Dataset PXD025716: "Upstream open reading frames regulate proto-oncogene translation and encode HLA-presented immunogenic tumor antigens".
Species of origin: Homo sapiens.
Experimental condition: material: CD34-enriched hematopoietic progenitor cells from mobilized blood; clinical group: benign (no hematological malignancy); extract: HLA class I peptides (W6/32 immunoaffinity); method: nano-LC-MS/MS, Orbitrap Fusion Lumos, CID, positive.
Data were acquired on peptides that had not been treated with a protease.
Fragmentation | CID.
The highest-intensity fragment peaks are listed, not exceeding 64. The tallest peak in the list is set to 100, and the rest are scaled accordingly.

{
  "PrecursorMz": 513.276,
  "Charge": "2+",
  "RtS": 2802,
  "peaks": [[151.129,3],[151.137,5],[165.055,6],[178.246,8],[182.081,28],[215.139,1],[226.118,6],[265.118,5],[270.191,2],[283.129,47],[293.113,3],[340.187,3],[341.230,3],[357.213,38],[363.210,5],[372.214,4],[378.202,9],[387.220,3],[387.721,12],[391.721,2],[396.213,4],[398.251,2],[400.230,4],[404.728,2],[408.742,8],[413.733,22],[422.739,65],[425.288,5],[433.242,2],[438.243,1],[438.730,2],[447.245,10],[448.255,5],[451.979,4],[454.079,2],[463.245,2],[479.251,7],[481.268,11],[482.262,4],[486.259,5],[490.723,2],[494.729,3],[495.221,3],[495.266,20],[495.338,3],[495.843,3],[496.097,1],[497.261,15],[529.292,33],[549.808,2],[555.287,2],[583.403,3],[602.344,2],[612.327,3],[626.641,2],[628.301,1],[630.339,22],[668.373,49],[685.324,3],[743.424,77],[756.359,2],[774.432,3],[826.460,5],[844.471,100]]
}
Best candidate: RLAGMTLTY
Probability correct: 99%
Mods: none; Chemical formula: C45H76N12O13S; Explained intensity: 65%; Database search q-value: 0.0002; Order taken from the database: R1-L2
Identified fragments: 182.08 y(1), 215.14 int. TL, 265.12 y(2)-18, 270.19 b(2), 283.13 y(2), 341.23 b(3), 363.21 b(7)-18^2, 372.21 b(7)^2, 378.20 y(3)-18, 396.21 y(3), 398.25 b(4), 413.73 b(8)-18^2, 422.74 b(8)^2, 479.25 y(4)-18, 497.26 y(4), 529.29 b(5), 602.34 a(6), 612.33 b(6)-18, 628.30 y(5), 630.34 b(6), 685.32 y(6), 743.42 b(7), 756.36 y(7), 826.46 b(8)-18, 844.47 b(8)